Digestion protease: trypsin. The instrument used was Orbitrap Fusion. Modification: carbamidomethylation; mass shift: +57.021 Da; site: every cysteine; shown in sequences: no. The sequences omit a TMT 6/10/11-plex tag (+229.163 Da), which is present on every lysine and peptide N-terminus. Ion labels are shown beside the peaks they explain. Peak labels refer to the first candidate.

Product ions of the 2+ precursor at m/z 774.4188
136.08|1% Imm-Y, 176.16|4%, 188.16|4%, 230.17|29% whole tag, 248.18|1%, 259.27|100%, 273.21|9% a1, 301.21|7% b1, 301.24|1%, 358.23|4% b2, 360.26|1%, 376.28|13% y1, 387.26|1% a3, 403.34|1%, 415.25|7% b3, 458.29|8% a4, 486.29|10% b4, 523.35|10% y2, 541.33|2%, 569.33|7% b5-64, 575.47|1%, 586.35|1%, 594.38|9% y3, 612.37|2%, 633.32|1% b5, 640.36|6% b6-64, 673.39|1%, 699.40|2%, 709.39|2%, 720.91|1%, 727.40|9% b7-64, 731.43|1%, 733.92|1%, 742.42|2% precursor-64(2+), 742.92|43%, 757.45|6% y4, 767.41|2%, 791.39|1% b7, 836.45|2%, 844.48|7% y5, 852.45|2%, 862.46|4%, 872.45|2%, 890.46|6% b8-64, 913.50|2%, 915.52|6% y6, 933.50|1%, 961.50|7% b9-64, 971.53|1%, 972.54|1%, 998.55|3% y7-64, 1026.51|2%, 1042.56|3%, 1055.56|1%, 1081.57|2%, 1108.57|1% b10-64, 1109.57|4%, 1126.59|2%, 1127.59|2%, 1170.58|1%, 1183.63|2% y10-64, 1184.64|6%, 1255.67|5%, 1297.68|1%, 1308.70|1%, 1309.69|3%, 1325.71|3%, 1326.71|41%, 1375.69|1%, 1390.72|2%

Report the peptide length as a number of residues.
It has 11 residues.

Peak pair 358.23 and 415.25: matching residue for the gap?
It works out to 57.02, which fits glycine (G) (residue mass 57.02).

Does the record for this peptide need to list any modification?
Yes, modified as follows: oxidation on M5.

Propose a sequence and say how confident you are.
1) AGGAM[Oxidation]ASYAFK, probability 99%

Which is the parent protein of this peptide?
UPF0340 protein YwlG (ywlG, P39157), residues 103 to 113.

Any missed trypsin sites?
Zero.

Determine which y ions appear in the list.
y1, y2, y3, y4, y5 and y6.

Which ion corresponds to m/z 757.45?
m/z 757.45 is labelled y4, which refers to the last 4 residues (YAFK), charge 1+.